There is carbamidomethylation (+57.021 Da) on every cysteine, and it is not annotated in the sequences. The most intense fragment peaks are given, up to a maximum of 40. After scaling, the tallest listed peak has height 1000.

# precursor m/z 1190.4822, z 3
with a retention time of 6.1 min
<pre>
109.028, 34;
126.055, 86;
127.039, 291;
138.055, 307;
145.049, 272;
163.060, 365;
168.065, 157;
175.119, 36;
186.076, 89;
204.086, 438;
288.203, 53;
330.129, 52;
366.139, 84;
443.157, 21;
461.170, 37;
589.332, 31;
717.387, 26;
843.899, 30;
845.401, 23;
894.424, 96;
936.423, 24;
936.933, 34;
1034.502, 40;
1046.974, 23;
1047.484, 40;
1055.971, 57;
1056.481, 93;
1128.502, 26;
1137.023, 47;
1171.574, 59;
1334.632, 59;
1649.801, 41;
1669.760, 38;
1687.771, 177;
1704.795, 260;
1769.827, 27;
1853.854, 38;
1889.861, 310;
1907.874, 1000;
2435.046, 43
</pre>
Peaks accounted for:
| m/z | ion |
|---|---|
| 1907.874 | Y1 |
| 204.086 | ox HexNAc |
| 138.055 | ox HexNAc fragment |
| 1704.795 | Y0 |
| 168.065 | ox HexNAc-2H2O |
| 186.076 | ox HexNAc-H2O |
| 366.139 | ox HexHexNAc |
| 288.203 | y2 |
| 330.129 | b3 |
| 2435.046 | Y4 |
| 461.170 | b4 |
| 175.119 | y1 |
| 589.332 | y5 |
| 717.387 | y6 |
| 443.157 | b4-18 |
Candidates, best first:
* EEAMLYHN[+1864.6342]QTAELR [fairly high]
Formula: C142H229N23O80S | Theoretical neutral mass: 3568.4279 Da | Measured neutral mass: 3568.425 Da | Stretches of unproven order: E1-A3, L5-N8, T10-E12

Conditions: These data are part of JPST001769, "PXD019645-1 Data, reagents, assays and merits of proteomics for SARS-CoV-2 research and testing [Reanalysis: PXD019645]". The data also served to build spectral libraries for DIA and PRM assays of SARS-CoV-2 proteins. Proteolysis was carried out with trypsin. Instrument: Orbitrap Fusion Lumos.